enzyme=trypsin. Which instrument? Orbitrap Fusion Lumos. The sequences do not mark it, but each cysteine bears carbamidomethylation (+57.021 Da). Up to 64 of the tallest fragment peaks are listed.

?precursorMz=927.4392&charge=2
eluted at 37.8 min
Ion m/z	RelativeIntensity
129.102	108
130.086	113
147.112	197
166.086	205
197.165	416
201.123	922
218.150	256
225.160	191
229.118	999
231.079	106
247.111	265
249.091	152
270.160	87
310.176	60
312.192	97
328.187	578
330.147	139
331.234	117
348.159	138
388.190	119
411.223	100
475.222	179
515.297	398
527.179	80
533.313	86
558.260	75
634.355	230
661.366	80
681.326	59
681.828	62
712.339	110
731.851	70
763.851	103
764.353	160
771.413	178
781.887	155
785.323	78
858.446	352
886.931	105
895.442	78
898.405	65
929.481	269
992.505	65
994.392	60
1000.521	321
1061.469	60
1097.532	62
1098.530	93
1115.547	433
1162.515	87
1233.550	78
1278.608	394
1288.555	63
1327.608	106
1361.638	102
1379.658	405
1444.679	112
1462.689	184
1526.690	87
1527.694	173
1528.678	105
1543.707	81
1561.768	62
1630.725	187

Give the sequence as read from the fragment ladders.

With m/z 927.4392 and charge 2+, the precursor has a neutral mass of 1852.864 Da.

y ladder, starting at 19.018 for water plus a proton, read from the C-terminus:
y1 147.112: +128.094 = K
y2 218.150: +71.038 = A
y3 331.234: +113.084 = L/I
y(n) 533.313: +202.079 = a gap that fits A + M, or T + T (order open)
y(n) 634.355: +101.042 = T
y(n) 771.413: +137.058 = H
y(n) 858.446: +87.033 = S
y(n) 929.481: +71.035 = A
y(n) 1000.521: +71.040 = A
y(n) 1115.547: +115.026 = D
y(n) 1278.608: +163.061 = Y
y(n) 1379.658: +101.050 = T
y(n) 1526.690: +147.032 = M(+15.99)
Delta mass, final y ion to intact peptide (MH+): 327.18 = an unread stretch

b ladder, read from the N-terminal end, beginning with a proton (1.007):
b2 229.118: +228.111 = a gap that fits D + L/I, or E + V, or M + P (order open)
b3 328.187: +99.069 = V
b4 475.222: +147.035 = M(+15.99)

From these steps alone: [228.111 Da]VM[+15.9949]TYDAASHT[202.079 Da]LAK. Mass does not tell L from I, so L stands for either.

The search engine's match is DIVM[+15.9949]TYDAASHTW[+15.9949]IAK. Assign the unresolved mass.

DI accounts for the 228.111 gap (calc. 228.111).
W[+15.9949] accounts for the 202.079 gap (calc. 202.074).
Calculated mass 1852.867 Da; observed 1852.864 Da.

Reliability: very likely
Fragment assignments:
229.118	b2+
201.123	a2+
328.187	b3+
1115.547	y10+
1379.658	y12+
515.297	y4-H2O+
1278.608	y11+
858.446	y7+
1000.521	y9+
929.481	y8+
247.111	internal VM[+15.9949]
218.150	y2+
634.355	y5+
147.112	y1+
1462.689	y13-CH4SO+
475.222	b4+
771.413	y6+
764.353	y13++ iso1
249.091	internal M[+15.9949]T
330.147	internal VM[+15.9949]T-H2O
348.159	internal VM[+15.9949]T
331.234	y3+
130.086	y1-NH3+
129.102	y1-H2O+
231.079	internal M[+15.9949]T-H2O
763.851	y13++
1361.638	y12-H2O+
411.223	b4-CH4SO+
1098.530	y10-NH3+
1526.690	y13+
533.313	y4+
527.179	internal M[+15.9949]TYD
895.442	precursor-CH4SO++
558.260	b5-H2O+
731.851	y13-CH4SO++
1097.532	y10-H2O+
1561.768	y14-CH4SO+
681.828	y12-H2O++ iso1
310.176	b3-H2O+
681.326	y12-H2O++